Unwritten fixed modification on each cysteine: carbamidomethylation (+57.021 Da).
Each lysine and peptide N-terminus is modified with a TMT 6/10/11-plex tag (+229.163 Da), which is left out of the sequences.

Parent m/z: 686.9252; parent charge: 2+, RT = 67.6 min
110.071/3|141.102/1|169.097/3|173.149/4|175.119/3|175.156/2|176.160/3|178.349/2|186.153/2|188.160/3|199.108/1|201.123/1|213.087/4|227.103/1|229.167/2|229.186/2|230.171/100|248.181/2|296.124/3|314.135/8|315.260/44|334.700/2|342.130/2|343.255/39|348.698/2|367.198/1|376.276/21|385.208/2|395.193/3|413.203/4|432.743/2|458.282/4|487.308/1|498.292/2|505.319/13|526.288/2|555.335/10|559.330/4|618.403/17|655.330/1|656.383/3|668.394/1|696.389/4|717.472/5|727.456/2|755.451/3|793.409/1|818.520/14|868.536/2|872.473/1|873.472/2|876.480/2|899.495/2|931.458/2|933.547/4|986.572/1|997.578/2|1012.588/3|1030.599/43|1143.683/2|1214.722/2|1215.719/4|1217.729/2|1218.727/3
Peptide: IPDTVLEK
Probability: 0.50
Other candidates: LPDTVLEK [0.50]
These differ only by I and L, which have the same mass.
Annotated peaks, assuming the first:
int(TV)	201.123
int(PD)	213.087
intact tag	230.171
int(PDT-18)	296.124
int(PDT)	314.135
a1	315.260
b1	343.255
y1	376.276
int(PDTV)	413.203
y2-18	487.308
y2	505.319
int(PDTVL)	526.288
b3	555.335
y3	618.403
int(PDTVLE)	655.330
b4	656.383
y4	717.472
a5	727.456
b5	755.451
y5	818.520
b6	868.536
y6	933.547
b7	997.578
y7-18	1012.588
y7	1030.599

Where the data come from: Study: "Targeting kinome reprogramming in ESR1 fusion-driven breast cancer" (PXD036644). The study's record names Homo sapiens and Mus musculus. enzyme=trypsin. Instrument: LTQ Orbitrap (fragmentation by HCD).